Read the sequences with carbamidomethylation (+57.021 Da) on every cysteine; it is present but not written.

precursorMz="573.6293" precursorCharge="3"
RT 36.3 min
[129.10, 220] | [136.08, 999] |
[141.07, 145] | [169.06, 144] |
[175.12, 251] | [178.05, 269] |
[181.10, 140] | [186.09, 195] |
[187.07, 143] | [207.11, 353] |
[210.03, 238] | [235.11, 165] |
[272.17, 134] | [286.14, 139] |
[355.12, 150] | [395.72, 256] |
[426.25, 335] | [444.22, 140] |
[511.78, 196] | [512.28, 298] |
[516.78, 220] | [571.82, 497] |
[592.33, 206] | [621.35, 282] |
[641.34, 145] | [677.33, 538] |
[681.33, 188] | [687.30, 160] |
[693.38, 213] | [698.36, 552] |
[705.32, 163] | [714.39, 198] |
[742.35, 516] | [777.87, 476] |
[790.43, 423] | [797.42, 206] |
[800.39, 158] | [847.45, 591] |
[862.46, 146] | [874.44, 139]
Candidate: AGPFAAANTAGPTSSSLAK (prob. 0.90)
Monoisotopic mass: 1717.8635 Da; Precursor mass error: +1.5 ppm; Share of listed intensity explained: 19%; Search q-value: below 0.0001; Protein: Secreted protein (RAM_03835, A0A9R0NRF1); Organism: Amycolatopsis mediterranei; Precursor neutral mass: 1717.866 Da; Order taken from the database: A1-A5, A6-A10, S14-K19
Annotation:
[129.10, 220] [y1-H2O] | [136.08, 999] [unknown] |
[141.07, 145] [unknown] | [169.06, 144] [unknown] |
[175.12, 251] [unknown] | [178.05, 269] [unknown] |
[181.10, 140] [unknown] | [186.09, 195] [unknown] |
[187.07, 143] [unknown] | [207.11, 353] [unknown] |
[210.03, 238] [unknown] | [235.11, 165] [unknown] |
[272.17, 134] [unknown] | [286.14, 139] [unknown] |
[355.12, 150] [unknown] | [395.72, 256] [y8++] |
[426.25, 335] [unknown] | [444.22, 140] [b5] |
[511.78, 196] [unknown] | [512.28, 298] [unknown] |
[516.78, 220] [unknown] | [571.82, 497] [unknown] |
[592.33, 206] [y6] | [621.35, 282] [unknown] |
[641.34, 145] [unknown] | [677.33, 538] [unknown] |
[681.33, 188] [unknown] | [687.30, 160] [unknown] |
[693.38, 213] [y7] | [698.36, 552] [unknown] |
[705.32, 163] [unknown] | [714.39, 198] [unknown] |
[742.35, 516] [unknown] | [777.87, 476] [unknown] |
[790.43, 423] [y8] | [797.42, 206] [unknown] |
[800.39, 158] [unknown] | [847.45, 591] [y9] |
[862.46, 146] [unknown] | [874.44, 139] [unknown]

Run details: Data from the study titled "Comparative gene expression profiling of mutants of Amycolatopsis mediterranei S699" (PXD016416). Taxon: Amycolatopsis mediterranei S699. Experimental condition: material: cells. The peptides come from proteins digested with trypsin. Acquisition was done on Q Exactive.